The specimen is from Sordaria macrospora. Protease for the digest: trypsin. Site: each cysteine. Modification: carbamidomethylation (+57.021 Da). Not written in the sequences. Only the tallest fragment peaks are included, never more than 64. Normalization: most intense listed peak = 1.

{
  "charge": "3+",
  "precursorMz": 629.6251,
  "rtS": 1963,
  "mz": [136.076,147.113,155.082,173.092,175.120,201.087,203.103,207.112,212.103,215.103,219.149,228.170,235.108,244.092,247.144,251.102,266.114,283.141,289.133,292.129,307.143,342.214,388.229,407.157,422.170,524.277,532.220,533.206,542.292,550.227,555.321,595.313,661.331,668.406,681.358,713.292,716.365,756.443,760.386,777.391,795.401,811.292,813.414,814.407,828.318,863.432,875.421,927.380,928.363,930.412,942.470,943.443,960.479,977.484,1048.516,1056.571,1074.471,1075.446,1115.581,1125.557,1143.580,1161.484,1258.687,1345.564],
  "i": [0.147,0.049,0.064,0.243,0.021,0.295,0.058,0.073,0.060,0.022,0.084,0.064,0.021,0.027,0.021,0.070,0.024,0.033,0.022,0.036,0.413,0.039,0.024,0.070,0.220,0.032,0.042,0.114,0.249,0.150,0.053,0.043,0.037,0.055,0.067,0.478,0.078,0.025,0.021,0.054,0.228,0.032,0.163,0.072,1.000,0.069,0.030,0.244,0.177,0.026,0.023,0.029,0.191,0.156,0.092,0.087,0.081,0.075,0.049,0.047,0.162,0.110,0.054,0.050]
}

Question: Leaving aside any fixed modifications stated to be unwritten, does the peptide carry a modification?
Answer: No modification to report.

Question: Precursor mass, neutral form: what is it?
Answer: 1885.853 Da, obtained as 3 × (m/z − 1.00728).

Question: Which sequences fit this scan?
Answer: AEVKNPSSFVDYQDCK
Confidence: high, 99%
Runners-up: none

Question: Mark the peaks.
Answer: immonium Y 136.076; y1 147.113; a2 173.092; b2 201.087; internal SF-CO 207.112; internal NP 212.103; internal VD 215.103; internal FV-CO 219.149; internal VK 228.170; internal SF 235.108; internal QD 244.092; internal FV 247.144; y2-H2O 289.133; internal YQ 292.129; y2 307.143; internal VKN 342.214; internal DYQ 407.157; y3 422.170; b5-H2O 524.277; y4-H2O 532.220; y4-NH3 533.206; b5 542.292; y4 550.227; y5 713.292; b8-H2O 795.401; y6-NH3 811.292; b8 813.414; y6 828.318; y7 927.380; b9-H2O 942.470; b9-NH3 943.443; b9 960.479; y9 1161.484; y11 1345.564